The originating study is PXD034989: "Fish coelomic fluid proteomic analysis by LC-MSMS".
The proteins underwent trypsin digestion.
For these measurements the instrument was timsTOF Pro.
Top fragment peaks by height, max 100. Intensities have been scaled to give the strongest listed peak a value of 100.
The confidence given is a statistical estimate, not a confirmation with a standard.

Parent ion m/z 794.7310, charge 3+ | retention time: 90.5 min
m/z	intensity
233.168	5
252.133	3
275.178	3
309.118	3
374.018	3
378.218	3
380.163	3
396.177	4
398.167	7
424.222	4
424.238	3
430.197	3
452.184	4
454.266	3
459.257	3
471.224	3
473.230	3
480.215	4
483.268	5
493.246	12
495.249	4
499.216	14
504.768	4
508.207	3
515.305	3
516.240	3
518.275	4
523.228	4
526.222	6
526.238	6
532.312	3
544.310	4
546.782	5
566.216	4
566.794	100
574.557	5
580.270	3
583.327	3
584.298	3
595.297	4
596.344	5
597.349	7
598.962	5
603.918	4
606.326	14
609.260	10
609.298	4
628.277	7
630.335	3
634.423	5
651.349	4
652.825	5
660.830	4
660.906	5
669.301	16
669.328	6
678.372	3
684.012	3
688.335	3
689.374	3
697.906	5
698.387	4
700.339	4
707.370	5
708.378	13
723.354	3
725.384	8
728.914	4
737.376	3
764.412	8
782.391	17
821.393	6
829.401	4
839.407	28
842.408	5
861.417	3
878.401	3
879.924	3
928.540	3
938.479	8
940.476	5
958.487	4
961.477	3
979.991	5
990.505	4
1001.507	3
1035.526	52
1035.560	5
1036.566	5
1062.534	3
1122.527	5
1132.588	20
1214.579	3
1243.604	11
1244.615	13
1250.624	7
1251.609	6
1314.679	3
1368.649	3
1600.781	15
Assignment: IFYSITGPGADQPPVGLFTMDR
Conf.: secure
Also possible: n/a
Mods: none
Mass error: -0.6 ppm
Measured neutral mass: 2381.171 Da
Peak labels: a2 (233.17) | FTM internal (380.16) | FYS internal (398.17) | b3 (424.22) | b4-H2O (493.25) | y10^2 (566.79) | b5-H2O (606.33) | y5 (669.30) | y12^2 (688.34) | b6-H2O (707.37) | b6 (725.38) | y6 (782.39) | y7-H2O (821.39) | y16^2 (829.40) | y7 (839.41) | y17^2 (879.92) | y8 (938.48) | y19^2 (979.99) | y9 (1035.53) | y10 (1132.59) | y11-NH3 (1243.60) | y11-NH3+i (1244.62) | b16 (1600.78)